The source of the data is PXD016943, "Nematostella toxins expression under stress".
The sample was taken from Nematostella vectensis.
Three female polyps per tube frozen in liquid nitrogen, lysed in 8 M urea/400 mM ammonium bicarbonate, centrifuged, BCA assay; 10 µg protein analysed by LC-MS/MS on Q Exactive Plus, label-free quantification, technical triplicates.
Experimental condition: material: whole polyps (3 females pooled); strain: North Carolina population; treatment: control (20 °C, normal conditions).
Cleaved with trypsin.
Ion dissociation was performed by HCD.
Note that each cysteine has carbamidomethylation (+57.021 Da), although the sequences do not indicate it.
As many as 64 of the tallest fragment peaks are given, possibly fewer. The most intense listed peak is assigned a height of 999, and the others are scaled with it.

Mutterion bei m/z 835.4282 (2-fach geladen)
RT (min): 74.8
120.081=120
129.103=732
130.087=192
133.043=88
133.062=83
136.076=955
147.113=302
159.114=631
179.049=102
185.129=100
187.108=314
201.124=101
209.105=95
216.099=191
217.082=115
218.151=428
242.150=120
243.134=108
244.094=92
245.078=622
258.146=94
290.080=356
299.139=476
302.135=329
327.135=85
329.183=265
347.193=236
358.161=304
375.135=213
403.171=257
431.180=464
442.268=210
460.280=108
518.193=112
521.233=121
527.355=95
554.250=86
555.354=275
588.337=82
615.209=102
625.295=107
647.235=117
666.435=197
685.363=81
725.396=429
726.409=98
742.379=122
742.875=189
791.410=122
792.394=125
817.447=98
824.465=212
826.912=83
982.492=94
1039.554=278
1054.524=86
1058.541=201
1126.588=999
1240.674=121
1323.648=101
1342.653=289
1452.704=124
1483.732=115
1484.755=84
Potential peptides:
* SVDELSSQVHQLEAK, high
Formula: C70H116N20O27 | Calculated mass: 1668.8319 Da | Precursor mass error: +6.0 ppm | Matched intensity: 60% | Backbone bonds with an ion: 12 of 14 | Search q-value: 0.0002 | From protein: Lamin (NEMVEDRAFT_v1g170348, A7SGD1) | Measured neutral mass: 1668.842 Da | Residues whose order the peaks leave open: S1-V2, S7-Q8
Marked peaks: [(1126.588, "y10"), (129.103, "y1-H2O"), (159.114, "a2"), (245.078, "int DE"), (431.180, "b4"), (725.396, "y6"), (218.151, "y2"), (302.135, "b3"), (187.108, "b2"), (358.161, "int DEL"), (147.113, "y1"), (1039.554, "y9"), (329.183, "y3-H2O"), (347.193, "y3"), (824.465, "y7"), (442.268, "y4-H2O"), (130.087, "y1-NH3"), (216.099, "int SQ"), (742.875, "y13^2+ isotope"), (1452.704, "b13"), (742.379, "y13^2+"), (242.150, "int QL"), (1483.732, "y13"), (217.082, "int DE-CO"), (243.134, "int EL"), (460.280, "y4"), (201.124, "y2-NH3"), (1323.648, "b12"), (826.912, "prec-NH3^2+"), (588.337, "y5")]